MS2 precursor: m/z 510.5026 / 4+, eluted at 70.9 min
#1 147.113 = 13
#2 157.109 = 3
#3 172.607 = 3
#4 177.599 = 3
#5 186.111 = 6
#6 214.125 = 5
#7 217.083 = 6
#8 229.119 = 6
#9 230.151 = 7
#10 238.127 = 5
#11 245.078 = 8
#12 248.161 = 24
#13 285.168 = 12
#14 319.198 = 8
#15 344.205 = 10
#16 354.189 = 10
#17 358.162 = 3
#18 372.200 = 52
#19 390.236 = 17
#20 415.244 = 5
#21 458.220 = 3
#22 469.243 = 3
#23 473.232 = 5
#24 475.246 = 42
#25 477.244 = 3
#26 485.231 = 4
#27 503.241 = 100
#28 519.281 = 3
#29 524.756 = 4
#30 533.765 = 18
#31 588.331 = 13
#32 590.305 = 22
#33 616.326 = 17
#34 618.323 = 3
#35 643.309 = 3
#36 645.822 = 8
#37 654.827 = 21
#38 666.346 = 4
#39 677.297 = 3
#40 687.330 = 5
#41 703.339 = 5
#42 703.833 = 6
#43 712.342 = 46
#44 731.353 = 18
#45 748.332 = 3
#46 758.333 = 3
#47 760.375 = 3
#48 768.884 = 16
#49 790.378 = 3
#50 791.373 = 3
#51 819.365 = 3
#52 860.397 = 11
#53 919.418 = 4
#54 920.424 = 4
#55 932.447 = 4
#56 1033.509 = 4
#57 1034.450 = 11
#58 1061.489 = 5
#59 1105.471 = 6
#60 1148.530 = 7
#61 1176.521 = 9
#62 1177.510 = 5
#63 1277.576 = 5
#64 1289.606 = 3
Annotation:
- y(1), 147.113
- b(3)-H2O^2, 177.599
- DE-CO internal, 217.083
- LD internal, 229.119
- y(2)-H2O, 230.151
- DE internal, 245.078
- y(2), 248.161
- b(2), 285.168
- y(3), 319.198
- a(3), 344.205
- b(3)-H2O, 354.189
- LDE internal, 358.162
- b(3), 372.200
- y(4), 390.236
- y(8)^2, 469.243
- a(4), 475.246
- b(4)-H2O, 485.231
- b(4), 503.241
- y(5), 519.281
- y(9)-H2O^2, 524.756
- y(9)^2, 533.765
- a(5), 588.331
- y(10)^2, 590.305
- b(5), 616.326
- y(11)-H2O^2, 645.822
- y(11)^2, 654.827
- y(6), 666.346
- b(11)^2, 687.330
- y(12)-H2O^2, 703.339
- y(12)-NH3^2, 703.833
- y(12)^2, 712.342
- b(6), 731.353
- y(13)-NH3^2, 760.375
- y(13)^2, 768.884
- b(7), 860.397
Hits:
- RQSMLDEIERDFEAATK (confidence 99%)
Formula: C85H139N25O31S
Theoretical neutral mass: 2037.9790 Da
Precursor error: +1.1 ppm
Matched intensity: 81%
Backbone bonds with an ion: 14 of 16
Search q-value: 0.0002
Measured neutral mass: 2037.981 Da

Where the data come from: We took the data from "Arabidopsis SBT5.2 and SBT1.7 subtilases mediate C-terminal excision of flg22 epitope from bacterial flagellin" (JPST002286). Recorded for this sample: organism: Arabidopsis thaliana; strain: Columbia; material: submerged culture medium; genotype: wild type; medium: B5 liquid medium with 1% sucrose; extract: Lys-C/trypsin digest. enzyme=trypsin. Precursors were fragmented using HCD; instrument: Q Exactive.